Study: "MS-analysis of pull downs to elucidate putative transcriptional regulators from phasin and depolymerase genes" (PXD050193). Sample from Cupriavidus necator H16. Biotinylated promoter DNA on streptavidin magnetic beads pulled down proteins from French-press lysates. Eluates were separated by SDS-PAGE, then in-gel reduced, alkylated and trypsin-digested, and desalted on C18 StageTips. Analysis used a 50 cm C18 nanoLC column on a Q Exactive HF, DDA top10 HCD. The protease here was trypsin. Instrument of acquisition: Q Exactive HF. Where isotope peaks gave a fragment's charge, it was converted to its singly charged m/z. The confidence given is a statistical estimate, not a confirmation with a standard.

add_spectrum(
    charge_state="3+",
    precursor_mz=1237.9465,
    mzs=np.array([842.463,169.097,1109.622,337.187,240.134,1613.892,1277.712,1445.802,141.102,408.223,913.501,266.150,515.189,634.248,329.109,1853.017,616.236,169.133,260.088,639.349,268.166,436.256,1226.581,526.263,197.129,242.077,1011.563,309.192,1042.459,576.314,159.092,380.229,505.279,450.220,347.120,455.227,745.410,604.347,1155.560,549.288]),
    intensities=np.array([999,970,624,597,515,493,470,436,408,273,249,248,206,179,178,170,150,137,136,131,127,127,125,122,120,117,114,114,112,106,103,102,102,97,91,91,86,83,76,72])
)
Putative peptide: (+57.02)-DSSWTPATANALC(+57.02)DGALAPAAPAPAPAPVAPPVVSSEK, low
Measured neutral mass: 3710.818 Da
Peak annotations: 450.220 y4+ | 549.288 y5+ | 745.410 y7+ | 842.463 y8+ | 913.501 y9+ | 1109.622 y11+ | 1277.712 y13+ | 1445.802 y15+ | 1613.892 y17+ | 1853.017 y20+ | 260.088 b2+ | 347.120 b3+ | 634.248 b5+ | 242.077 b2-H2O+ | 329.109 b3-H2O+ | 515.189 b4-H2O+ | 616.236 b5-H2O+ | 141.102 PA-CO internal | 169.097 PA internal | 169.133 PV-CO internal | 197.129 PV internal | 240.134 APA internal | 266.150 PAP internal | 268.166 APV internal | 337.187 PAAP internal | 408.223 PAAPA internal | 436.256 PAPVA internal | 455.227 PATAN internal | 505.279 PAAPAP internal | 526.263 PATANA internal | 159.092 immonium W